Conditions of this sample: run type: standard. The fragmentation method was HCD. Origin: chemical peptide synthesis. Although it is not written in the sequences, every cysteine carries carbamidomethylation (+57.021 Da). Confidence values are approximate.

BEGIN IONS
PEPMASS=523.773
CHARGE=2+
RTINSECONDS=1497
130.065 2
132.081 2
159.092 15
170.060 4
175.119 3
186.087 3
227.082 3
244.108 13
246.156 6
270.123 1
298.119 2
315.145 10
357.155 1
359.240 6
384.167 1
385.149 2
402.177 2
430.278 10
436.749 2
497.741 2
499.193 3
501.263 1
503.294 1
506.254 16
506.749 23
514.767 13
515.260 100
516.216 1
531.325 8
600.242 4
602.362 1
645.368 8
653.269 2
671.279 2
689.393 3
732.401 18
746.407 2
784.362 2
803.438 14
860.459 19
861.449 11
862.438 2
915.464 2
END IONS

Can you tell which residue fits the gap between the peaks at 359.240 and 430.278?
The observed gap, 71.038, agrees with the residue mass of alanine (A), 71.037.

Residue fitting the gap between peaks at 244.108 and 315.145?
The gap is 71.037, which matches alanine (A), residue mass 71.037.

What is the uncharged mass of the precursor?
By the relation M = (m/z − 1.00728) × 2, M is 1045.531 Da.

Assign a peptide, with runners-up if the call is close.
WGASNTALAR, near certain, 99%

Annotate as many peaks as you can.
175.12: y1, 246.16: y2, 359.24: y3, 430.28: y4, 531.33: y5, 645.37: y6, 732.40: y7, 803.44: y8, 860.46: y9, 244.11: b2, 315.15: b3, 402.18: b4, 516.22: b5, 384.17: b4-H2O, 499.19: b5-NH3, 600.24: b6-NH3, 671.28: b7-NH3, 784.36: b8-NH3, 514.77: precursor-H2O²⁺, 515.26: precursor-NH3²⁺, 159.09: Imm-W

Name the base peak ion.
m/z 515.260 = precursor-NH3²⁺; the whole peptide after loss of ammonia.

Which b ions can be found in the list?
b2, b3, b4 and b5.